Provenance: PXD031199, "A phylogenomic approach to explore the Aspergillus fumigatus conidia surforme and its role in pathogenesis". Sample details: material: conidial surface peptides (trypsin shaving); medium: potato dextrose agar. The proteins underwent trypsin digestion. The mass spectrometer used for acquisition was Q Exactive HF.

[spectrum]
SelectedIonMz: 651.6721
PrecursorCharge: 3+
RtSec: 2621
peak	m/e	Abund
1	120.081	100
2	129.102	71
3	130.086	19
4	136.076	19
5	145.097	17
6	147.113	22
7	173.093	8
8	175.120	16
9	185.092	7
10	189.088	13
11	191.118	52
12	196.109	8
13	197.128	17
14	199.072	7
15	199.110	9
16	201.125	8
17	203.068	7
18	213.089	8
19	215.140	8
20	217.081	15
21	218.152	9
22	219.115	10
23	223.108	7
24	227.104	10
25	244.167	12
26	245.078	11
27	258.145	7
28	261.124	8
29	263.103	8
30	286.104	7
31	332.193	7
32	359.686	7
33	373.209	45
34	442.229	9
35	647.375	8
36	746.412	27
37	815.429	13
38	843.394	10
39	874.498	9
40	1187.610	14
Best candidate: [Formyl]-KGDATNLDHVQVLTTNAK (15%) / KGDAT[Formyl]NLDHVQVLTTNAK (10%) / K[Formyl]GDATNLDHVQVLTTNAK (5%) / something else (70%)
Peak assignments for the leading candidate:
ion	m/z
a1	129.102
y1-NH3	130.086
y1	147.113
b2-H2O	196.109
y2-NH3	201.125
y2	218.152
y3	332.193
y6	647.375
b8	843.394
y8	874.498